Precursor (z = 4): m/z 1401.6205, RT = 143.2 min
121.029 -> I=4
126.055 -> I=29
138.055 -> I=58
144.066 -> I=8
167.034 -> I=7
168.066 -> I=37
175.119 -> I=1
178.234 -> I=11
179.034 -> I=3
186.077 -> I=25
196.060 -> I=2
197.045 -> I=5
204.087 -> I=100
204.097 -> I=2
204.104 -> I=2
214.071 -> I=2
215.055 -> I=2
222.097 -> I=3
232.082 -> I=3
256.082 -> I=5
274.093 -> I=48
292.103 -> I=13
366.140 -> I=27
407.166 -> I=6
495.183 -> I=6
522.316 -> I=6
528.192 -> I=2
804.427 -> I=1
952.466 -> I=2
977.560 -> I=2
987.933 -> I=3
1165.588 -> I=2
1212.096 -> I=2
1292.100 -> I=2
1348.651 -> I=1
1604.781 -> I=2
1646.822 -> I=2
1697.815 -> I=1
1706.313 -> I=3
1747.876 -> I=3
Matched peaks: no ion series assigned
Rank 1: no confident match
Neutral mass: 5602.453 Da

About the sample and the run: The specimen is from Homo sapiens. Recorded for this sample: material: annulus fibrosus; clinical group: adolescent idiopathic scoliosis (young, non-degenerated); treatment: ex vivo explant culture with heavy arginine and lysine in hypoxia (1% oxygen); time: 7 days; medium: arginine- and lysine-free alpha-MEM with 10% dialysed FBS, Arg6 and Lys4. Cleaved with trypsin. Fragmentation was carried out by HCD, with Orbitrap Fusion Lumos as the instrument.